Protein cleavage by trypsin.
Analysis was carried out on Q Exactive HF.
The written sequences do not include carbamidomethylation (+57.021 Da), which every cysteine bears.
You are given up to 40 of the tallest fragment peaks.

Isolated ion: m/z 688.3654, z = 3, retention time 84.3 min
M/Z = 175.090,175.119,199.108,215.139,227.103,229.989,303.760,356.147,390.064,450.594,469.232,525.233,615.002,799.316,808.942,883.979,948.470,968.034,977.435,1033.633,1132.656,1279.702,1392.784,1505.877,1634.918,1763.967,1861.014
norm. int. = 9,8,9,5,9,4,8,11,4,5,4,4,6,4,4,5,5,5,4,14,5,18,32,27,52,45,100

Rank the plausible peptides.
MAPEEIIMDRPFLFVVR
How sure: 0.99
Also possible: n/a

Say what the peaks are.
- a2, 175.090
- y1, 175.119
- internal-PE-CO, 199.108
- internal-PE, 227.103
- internal-PEE, 356.147
- internal-PEEI, 469.232
- y8, 1033.633
- y10, 1279.702
- y11, 1392.784
- y12, 1505.877
- y13, 1634.918
- y14, 1763.967
- y15, 1861.014

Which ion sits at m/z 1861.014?
The signal at m/z 1861.014 corresponds to y15, namely the last 15 residues (PEEIIMDRPFLFVVR), charge 1+.

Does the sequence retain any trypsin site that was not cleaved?
Missed sites: 0.

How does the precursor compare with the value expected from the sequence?
The calculated value is m/z 688.3654, and the resulting error is 0.0 ppm.